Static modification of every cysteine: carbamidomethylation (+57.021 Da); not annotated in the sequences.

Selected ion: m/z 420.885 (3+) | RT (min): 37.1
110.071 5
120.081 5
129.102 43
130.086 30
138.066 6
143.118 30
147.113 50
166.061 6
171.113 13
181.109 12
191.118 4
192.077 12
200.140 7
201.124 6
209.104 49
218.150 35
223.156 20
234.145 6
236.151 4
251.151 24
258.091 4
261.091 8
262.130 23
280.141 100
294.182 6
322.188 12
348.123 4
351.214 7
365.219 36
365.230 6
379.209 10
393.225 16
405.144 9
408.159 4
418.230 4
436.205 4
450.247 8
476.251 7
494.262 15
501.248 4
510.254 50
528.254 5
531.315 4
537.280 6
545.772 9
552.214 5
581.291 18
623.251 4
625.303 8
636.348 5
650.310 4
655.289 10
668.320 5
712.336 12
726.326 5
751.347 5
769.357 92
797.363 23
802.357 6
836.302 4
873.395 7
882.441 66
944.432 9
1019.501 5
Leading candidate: VAAHLGSMEFAK
Confidence in the match: 99%
Chemical formula: C56H89N15O16S; Theoretical neutral mass: 1259.6332 Da; Bond coverage: 11 of 11; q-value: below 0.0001; Observed mass: 1259.633 Da
Explained peaks: 110.071 is imm. H, 120.081 is imm. F, 129.102 is y1-H2O, 130.086 is y1-NH3, 143.118 is a2, 147.113 is y1, 171.113 is b2, 181.109 is internal AH-CO, 200.140 is y2-H2O, 201.124 is y2-NH3, 209.104 is internal AH, 218.150 is y2, 223.156 is internal HL-CO, 251.151 is internal HL, 261.091 is internal ME, 280.141 is internal AAH, 322.188 is internal AHL, 348.123 is internal SME, 351.214 is a4, 365.219 is y3, 379.209 is b4, 393.225 is internal AAHL, 405.144 is internal GSME, 408.159 is internal MEF, 476.251 is y4-H2O, 494.262 is y4, 501.248 is y9-H2O++, 510.254 is y9++, 545.772 is y10++, 581.291 is y11++, 625.303 is y5, 636.348 is b7, 712.336 is y6, 751.347 is y7-H2O, 769.357 is y7, 882.441 is y8, 1019.501 is y9

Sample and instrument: Organisms in this study: Sulfurospirillum multivorans and Sulfurospirillum cavolei NBRC 109482. Recorded for this sample: material: cells; extract: crude extract, short SDS gel cleanup. The proteins were cleaved with trypsin. MS2 spectra: HCD, acquired on Orbitrap Fusion.